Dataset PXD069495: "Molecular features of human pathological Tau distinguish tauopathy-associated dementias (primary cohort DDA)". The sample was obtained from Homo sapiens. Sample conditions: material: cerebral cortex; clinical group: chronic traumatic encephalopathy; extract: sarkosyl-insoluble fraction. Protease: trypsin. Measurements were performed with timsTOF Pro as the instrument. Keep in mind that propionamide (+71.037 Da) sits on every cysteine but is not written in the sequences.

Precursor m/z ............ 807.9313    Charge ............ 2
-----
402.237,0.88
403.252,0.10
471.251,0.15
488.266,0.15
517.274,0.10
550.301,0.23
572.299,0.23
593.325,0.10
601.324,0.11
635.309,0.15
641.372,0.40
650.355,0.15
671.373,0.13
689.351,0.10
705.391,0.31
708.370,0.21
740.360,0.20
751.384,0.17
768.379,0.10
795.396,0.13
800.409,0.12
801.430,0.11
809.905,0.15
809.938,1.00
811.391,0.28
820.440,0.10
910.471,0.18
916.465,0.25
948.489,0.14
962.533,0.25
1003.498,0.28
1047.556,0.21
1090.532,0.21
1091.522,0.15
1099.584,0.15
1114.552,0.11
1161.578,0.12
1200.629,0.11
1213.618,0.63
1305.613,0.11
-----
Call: LSDVTHSAVFGVPASK
Posterior probability: 99%
Not ruled out: n/a
Modified residues: none; Monoisotopic mass: 1613.8413 Da; Explained intensity: 43%; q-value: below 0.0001; Protein match: AP2-associated protein kinase 1 (AAK1, Q2M2I8); Observed mass: 1613.848 Da; Specificity: one end was not made by the enzyme; Order not shown by the fragments: S2-D3, F10-G11, P13-K16
Identified fragments: 402.24 y4, 705.39 y7 +FGV, 962.53 y10 +SAV, 1099.58 y11 +H, 550.30 y11^2, 1200.63 y12 +T, 650.36 y13^2 +V, 751.38 y15^2 +SD, 740.36 b7, 811.39 b8 +A, 910.47 b9 +V, 1114.55 b11 +FG, 1213.62 b12 +V, 635.31 b6-H2O